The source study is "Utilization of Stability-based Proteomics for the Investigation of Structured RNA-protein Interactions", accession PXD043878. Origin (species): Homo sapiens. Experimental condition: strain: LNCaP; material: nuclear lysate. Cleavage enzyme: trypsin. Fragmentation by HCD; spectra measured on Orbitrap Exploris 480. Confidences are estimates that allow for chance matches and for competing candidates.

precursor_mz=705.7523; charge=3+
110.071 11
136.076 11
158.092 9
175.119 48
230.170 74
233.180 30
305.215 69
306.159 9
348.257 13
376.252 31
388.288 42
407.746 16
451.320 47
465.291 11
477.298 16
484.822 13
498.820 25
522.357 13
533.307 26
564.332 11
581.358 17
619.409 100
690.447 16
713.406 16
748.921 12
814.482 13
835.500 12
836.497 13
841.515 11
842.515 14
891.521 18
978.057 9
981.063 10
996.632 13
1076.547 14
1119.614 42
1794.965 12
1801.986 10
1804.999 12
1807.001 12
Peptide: [TMTpro]-ATSK[TMTpro]PMGGSAPAK[TMTpro]
Chance of being right: 99%
Monoisotopic mass: 2114.2339 Da
Precursor mass error: +0.5 ppm
Share of listed intensity explained: 49%
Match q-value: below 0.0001
Organism: Homo sapiens
Order taken from the database: P5-M6, G7-S9
Interpreted peaks: 305.215 is whole tag | 348.257 is a1 | 376.252 is b1 | 451.320 is y1 | 477.298 is b2 | 498.820 is b4 2+ | 522.357 is y2 | 564.332 is b3 | 619.409 is y3 | 690.447 is y4 | 713.406 is b9 2+ | 748.921 is b10 2+ | 891.521 is y7 | 996.632 is b4 | 1119.614 is y9